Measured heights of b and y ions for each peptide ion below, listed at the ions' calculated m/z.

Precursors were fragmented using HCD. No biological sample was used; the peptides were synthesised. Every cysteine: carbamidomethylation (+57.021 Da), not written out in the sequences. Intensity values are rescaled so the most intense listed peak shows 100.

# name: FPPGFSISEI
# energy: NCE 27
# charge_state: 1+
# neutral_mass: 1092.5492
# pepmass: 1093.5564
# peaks
245.1284;21 b2
399.2027;23 b4
546.2711;31 b5
633.3031;19 b6
746.3872;38 b7
833.4192;18 b8
849.4352;63 y8
946.4880;100 y9
962.4618;26 b9

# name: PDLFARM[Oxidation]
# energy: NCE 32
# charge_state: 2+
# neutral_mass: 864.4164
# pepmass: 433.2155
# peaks
166.0532;60 y1
213.0870;100 b2
326.1711;20 b3
393.1915;18 y3
540.2599;36 y4
653.3439;40 y5
768.3709;51 y6

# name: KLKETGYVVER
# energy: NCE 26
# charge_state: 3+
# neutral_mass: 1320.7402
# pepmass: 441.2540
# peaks
175.1190;10 y1
202.1186;6 y3 2+
242.1863;4 b2
251.6528;14 y4 2+
300.6894;2 b5 2+
304.1616;20 y2
329.2001;2 b6 2+
333.1845;5 y5 2+
370.2813;1 b3
403.2299;100 y3
410.7318;13 b7 2+
460.2660;7 b8 2+
499.3239;2 b4
502.2984;56 y4
540.7878;8 y9 2+
597.3299;13 y10 2+
600.3715;2 b5
657.3930;4 b6
665.3617;7 y5
722.3832;5 y6
820.4564;12 b7
823.4308;2 y7
919.5247;3 b8
952.4734;3 y8

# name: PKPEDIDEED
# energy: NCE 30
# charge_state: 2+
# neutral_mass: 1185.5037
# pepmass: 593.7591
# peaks
134.0448;76 y1
226.1550;82 b2
263.0874;34 y2
398.1978;37 b7 2+
462.7191;28 b8 2+
527.2404;48 b9 2+
567.2773;19 b5
680.3614;46 b6
795.3883;48 b7
924.4309;100 b8
961.3633;40 y8
1053.4735;22 b9
1089.4583;12 y9

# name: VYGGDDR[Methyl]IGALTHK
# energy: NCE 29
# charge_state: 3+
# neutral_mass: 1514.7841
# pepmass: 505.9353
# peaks
147.1128;2 y1
263.1390;6 b2
284.1717;4 y2
385.2194;2 y3
455.2851;3 y8 2+
512.7985;11 y9 2+
598.8228;5 y11 2+
627.3335;100 y12 2+
708.8651;49 y13 2+

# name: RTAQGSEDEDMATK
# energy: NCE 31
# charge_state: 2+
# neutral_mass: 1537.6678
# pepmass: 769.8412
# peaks
147.1128;29 y1
248.1605;57 y2
258.1561;2 b2
319.1976;27 y3
329.1932;3 b3
450.2381;35 y4
457.2518;9 b4
487.7123;3 b9 2+
514.2732;2 b5
545.2258;29 b10 2+
565.2650;9 y5
601.3052;4 b6
610.7460;6 b11 2+
646.2646;6 b12 2+
694.3076;15 y6
696.7885;8 b13 2+
730.3478;11 b7
809.3345;4 y7
845.3748;31 b8
974.4174;14 b9
1082.4307;3 y10
1089.4443;100 b10
1220.4849;31 b11
1281.5264;2 y12
1291.5220;46 b12
1382.5740;3 y13
1392.5696;17 b13

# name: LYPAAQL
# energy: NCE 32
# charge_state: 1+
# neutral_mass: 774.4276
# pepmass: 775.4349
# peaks
260.1605;13 y2
277.1547;11 b2
331.1976;12 y3
374.2074;4 b3
402.2347;2 y4
445.2445;2 b4
499.2875;100 y5
516.2817;8 b5
644.3402;2 b6
662.3508;6 y6